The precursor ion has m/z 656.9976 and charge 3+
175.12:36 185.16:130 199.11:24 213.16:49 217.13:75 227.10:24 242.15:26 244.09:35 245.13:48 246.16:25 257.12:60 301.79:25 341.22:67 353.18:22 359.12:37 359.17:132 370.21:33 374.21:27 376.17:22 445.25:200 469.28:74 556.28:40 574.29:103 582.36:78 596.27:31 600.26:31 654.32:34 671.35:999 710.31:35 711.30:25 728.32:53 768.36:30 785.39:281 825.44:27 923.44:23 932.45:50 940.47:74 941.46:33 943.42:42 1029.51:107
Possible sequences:
1) VIQQLNEDPFNPEAQAR - 0.99
Modified residues: none
Calculated monoisotopic mass: 1967.9701 Da
Explained intensity: 90%
Bonds covered: 14 of 16
Protein: DNA damage-inducible protein 1 (SMACR_01698, A0A8S8ZYK0)
Annotation:
| m/z | ion |
|---|---|
| 175.12 | y1 |
| 185.16 | a2 |
| 199.11 | int(PE-CO) |
| 213.16 | b2 |
| 217.13 | int(PF-CO) |
| 227.10 | int(PE) |
| 242.15 | int(IQ) |
| 244.09 | int(NE) |
| 245.13 | int(PF) |
| 246.16 | y2 |
| 257.12 | int(QQ) |
| 341.22 | b3 |
| 359.12 | int(NED) |
| 359.17 | int(PFN) |
| 370.21 | int(IQQ) |
| 374.21 | y3 |
| 445.25 | y4 |
| 469.28 | b4 |
| 556.28 | y5-H2O |
| 574.29 | y5 |
| 582.36 | b5 |
| 654.32 | y6-NH3 |
| 671.35 | y6 |
| 768.36 | y7-NH3 |
| 785.39 | y7 |
| 825.44 | b7 |
| 923.44 | b8-NH3 |
| 932.45 | y8 |
| 940.47 | b8 |
| 1029.51 | y9 |

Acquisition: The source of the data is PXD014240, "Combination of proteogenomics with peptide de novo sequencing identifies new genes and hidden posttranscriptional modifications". The sample under study is from Sordaria macrospora. The sample: strain: R19027 (wild type); genotype: wild type; genome: PRJNA391581; material: mycelium; time: 7 days; medium: BMM liquid medium; method: trypsin digestion, pH 8. Digested with trypsin.